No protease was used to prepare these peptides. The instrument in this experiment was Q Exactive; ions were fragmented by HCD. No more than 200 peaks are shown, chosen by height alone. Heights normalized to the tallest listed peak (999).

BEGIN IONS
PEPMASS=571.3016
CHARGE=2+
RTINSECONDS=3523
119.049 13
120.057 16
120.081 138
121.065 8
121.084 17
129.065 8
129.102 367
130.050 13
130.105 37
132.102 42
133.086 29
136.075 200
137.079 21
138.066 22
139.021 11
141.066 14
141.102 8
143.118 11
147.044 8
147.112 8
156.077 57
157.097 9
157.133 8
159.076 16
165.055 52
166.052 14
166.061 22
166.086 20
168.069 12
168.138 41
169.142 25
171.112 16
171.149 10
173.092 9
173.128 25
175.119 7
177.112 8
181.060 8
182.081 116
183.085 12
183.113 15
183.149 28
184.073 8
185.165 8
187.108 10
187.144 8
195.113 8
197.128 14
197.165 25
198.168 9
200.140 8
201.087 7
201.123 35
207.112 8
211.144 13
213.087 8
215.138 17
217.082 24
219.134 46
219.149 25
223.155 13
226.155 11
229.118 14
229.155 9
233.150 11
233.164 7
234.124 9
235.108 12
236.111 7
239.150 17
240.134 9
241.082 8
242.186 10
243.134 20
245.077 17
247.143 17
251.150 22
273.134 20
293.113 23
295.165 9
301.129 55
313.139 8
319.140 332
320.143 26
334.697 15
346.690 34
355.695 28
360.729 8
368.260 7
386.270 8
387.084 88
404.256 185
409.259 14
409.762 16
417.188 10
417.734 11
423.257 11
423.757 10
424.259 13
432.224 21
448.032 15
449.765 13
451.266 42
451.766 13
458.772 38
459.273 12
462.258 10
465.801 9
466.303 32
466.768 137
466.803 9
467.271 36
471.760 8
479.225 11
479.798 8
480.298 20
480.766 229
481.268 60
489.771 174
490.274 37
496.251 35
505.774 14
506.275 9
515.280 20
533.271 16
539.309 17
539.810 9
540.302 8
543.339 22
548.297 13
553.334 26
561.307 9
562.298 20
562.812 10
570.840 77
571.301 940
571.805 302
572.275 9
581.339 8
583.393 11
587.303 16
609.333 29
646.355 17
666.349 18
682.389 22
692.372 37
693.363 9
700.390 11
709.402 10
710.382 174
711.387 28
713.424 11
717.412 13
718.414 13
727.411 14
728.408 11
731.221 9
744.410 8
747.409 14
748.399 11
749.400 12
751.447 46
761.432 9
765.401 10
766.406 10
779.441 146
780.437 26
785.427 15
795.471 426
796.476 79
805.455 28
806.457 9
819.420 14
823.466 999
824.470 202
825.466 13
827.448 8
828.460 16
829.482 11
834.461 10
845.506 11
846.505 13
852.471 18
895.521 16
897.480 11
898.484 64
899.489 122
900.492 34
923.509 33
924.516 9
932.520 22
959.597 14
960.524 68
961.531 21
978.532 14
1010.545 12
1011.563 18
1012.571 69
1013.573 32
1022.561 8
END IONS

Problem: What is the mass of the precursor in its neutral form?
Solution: That works out to 1140.589 Da: (m/z − 1.00728) × 2.

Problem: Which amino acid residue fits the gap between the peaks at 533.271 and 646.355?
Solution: Taking the difference yields 113.084, in agreement with leucine or isoleucine (L/I), residue mass 113.084.

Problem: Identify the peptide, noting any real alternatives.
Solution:
1. [-17.0265]-QEVRLTIHY, probability 99%

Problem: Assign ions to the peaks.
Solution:
y1	182.081
y2	319.140
y3	432.224
y4	533.271
y5	646.355
y7++	451.266
b2	241.082
b4	496.251
b5	609.333
b6	710.382
b6++	355.695
b7	823.466
b8	960.524
b8++	480.766
y2-H2O	301.129
y6-NH3	785.427
b4-NH3	479.225
b6-H2O	692.372
b6-H2O++	346.690
b7-H2O	805.455
b8-H2O++	471.760
a2	213.087
a5	581.339
a6	682.389
a7	795.471
parent-H2O++	562.298
parent++	571.301
internal-LT-CO	187.144
internal-LT-H2O	197.128
internal-EV-CO	201.123
internal-LT	215.138
internal-IH-CO	223.155
internal-EV	229.118
internal-IH	251.150
Imm-Y	136.075
Imm-Y 13C	137.079
y1 13C	183.085
y2 13C	320.143
y7++ 13C	451.766
b8++ 13C	481.268
parent++ 13C	571.805
b6 13C	711.387
a7 13C	796.476
b7-H2O 13C	806.457
b7 13C	824.470
b7 13C2	825.466
b8 13C	961.531

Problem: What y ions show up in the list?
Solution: y1, y2, y3, y4, y5 and y7.

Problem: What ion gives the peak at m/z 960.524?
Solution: Ion: b8. m/z: 960.524. Corresponds to the first 8 residues (QEVRLTIH), charge 1+.

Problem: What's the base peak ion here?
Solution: That's b7 at m/z 823.466, in other words the first 7 residues (QEVRLTI), charge 1+.